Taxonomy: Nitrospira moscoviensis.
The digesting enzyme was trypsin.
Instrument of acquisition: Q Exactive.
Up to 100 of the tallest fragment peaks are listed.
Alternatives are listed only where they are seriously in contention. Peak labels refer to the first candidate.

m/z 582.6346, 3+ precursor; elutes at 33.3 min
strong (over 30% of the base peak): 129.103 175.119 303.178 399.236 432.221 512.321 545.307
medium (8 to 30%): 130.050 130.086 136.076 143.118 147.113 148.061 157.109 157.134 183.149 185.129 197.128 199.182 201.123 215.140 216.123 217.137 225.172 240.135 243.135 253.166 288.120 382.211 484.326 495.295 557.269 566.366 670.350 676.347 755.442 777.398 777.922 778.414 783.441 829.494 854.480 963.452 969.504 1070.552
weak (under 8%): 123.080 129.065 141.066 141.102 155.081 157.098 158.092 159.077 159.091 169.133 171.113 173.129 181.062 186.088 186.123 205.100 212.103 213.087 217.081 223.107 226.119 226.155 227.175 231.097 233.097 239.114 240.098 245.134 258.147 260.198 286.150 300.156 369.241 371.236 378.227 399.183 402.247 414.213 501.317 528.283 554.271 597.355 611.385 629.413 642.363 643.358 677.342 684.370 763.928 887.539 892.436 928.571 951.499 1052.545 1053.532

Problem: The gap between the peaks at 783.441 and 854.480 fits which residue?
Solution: A gap of 71.039 fits alanine (A), residue mass 71.037.

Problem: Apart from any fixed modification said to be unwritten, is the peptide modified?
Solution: Modifications to report: none.

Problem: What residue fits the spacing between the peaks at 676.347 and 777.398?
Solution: Difference 101.051, in line with threonine (T) (residue mass 101.048).

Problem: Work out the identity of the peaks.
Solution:
175.119 → y1 +R
303.178 → y2 +Q
432.221 → y3 +E
545.307 → y4 +I
676.347 → y5 +M
777.398 → y6 +T
963.452 → y8 +AD
557.269 → b5
670.350 → b6 +L
783.441 → b7 +I
854.480 → b8 +A
969.504 → b9 +D
1070.552 → b10 +T
157.109 → y1-H2O
158.092 → y1-NH3
286.150 → y2-NH3
414.213 → y3-H2O
528.283 → y4-NH3
778.414 → y13-H2O 2+
951.499 → b9-H2O
1052.545 → b10-H2O
1053.532 → b10-NH3
258.147 → a3
642.363 → a6
755.442 → a7
288.120 → internal ADT
300.156 → internal IAD

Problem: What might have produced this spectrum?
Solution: DGIDRLIADTMIEQR (confidence 0.99)

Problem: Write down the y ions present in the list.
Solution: y1, y2, y3, y4, y5, y6 and y8.

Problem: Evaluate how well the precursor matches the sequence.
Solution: By calculation the m/z is 582.6332, which means an error of +2.4 ppm.

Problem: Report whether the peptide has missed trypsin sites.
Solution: 1; cleavage was missed after R5.

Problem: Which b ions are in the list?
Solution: b5, b6, b7, b8, b9 and b10.